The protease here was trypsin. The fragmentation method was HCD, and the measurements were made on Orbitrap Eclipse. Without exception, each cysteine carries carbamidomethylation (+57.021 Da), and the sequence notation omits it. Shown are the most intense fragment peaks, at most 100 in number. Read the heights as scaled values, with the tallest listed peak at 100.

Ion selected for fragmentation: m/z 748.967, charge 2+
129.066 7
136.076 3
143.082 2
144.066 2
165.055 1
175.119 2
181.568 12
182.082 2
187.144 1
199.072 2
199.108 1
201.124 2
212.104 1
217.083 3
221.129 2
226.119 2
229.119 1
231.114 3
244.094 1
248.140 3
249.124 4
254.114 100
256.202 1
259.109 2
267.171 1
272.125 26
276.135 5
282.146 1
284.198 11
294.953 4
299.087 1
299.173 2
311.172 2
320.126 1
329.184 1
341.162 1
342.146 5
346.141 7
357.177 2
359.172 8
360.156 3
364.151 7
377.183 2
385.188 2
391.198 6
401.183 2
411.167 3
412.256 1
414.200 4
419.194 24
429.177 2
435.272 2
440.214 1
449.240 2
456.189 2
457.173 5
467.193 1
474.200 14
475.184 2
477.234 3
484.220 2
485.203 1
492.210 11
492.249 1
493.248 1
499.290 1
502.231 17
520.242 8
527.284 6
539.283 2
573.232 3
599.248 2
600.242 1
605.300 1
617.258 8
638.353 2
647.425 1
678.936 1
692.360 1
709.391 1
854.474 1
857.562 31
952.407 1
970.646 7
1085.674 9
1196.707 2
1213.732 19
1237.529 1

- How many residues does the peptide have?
  Length: 12 residues.

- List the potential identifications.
  IK[Acetyl]QDIPIVIIFR, confident

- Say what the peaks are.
  857.562 is y7, 1213.732 is y10, 284.198 is b2, 1085.674 is y9, 970.646 is y8, 527.284 is b4, 175.119 is y1, 435.272 is y3, 1196.707 is y10-NH3, 499.290 is a4, 412.256 is b3, 267.171 is b2-NH3, 256.202 is a2, 647.425 is y5

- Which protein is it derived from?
  DNA-directed RNA polymerase II subunit RPB2 (RPB2, P08518), residues 276 to 287.